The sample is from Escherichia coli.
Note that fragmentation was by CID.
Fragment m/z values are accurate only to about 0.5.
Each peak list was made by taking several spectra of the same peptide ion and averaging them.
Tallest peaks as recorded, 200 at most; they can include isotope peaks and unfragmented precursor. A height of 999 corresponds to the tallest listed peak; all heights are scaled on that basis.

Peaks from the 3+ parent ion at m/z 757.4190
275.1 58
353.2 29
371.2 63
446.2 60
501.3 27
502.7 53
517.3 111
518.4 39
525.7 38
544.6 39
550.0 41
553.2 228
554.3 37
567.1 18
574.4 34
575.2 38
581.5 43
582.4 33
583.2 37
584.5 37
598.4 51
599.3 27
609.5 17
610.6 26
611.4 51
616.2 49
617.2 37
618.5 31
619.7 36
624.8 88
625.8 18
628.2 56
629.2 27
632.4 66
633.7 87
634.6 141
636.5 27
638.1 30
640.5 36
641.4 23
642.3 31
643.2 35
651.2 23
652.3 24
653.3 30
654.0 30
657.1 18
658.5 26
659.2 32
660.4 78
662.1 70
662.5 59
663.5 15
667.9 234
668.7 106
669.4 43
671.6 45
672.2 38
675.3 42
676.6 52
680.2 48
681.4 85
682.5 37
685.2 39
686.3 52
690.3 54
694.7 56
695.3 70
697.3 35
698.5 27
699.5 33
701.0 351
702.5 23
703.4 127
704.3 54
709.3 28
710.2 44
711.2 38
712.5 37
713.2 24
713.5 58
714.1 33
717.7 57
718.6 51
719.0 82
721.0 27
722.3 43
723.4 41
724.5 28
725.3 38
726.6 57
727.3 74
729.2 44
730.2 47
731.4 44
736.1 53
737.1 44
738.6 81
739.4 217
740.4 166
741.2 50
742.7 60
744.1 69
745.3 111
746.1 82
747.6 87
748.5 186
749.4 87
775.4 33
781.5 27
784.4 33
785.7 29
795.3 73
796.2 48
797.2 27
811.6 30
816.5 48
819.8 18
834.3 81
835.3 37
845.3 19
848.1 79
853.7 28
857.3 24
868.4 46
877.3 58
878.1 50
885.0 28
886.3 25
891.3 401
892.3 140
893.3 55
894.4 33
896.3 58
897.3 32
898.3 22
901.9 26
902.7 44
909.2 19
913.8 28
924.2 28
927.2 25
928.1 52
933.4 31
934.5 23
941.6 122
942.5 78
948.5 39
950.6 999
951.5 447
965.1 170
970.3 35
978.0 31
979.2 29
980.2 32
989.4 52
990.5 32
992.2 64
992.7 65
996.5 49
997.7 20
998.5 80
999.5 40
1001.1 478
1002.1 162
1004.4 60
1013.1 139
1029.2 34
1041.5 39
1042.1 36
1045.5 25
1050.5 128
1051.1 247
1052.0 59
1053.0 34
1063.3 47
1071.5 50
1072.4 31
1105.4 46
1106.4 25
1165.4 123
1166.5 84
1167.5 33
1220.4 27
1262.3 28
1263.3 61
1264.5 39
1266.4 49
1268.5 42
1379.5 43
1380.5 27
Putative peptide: GLVTPVLRDVDTLGMADIEKK, firm
Modified residues: none
Monoisotopic mass: 2269.2352 Da
Explained intensity: 34%
From protein: Dihydrolipoyllysine-residue succinyltransferase component of 2-oxoglutarate dehydrogenase complex (sucB, P0AFG6)
Organism: Escherichia coli
Order not shown by the fragments: P5-D11, I18-K21
Assignments: 371.2 b4, 517.3 y4, 518.4 y4 iso1, 553.2 y10²⁺, 624.8 b12-H2O²⁺, 632.4 y5, 633.7 b12²⁺, 667.9 y18³⁺, 681.4 b13-H2O²⁺, 701.0 y19³⁺, 703.4 y6, 704.3 y6 iso1, 719.0 b14²⁺, 738.6 y20³⁺, 834.3 y7, 835.3 y7 iso1, 891.3 y8, 892.3 y8 iso1, 941.6 y17-H2O²⁺, 950.6 y17²⁺, 1001.1 y18²⁺, 1004.4 y9, 1050.5 b10 or y19²⁺, 1165.4 b11, 1166.5 b11 iso1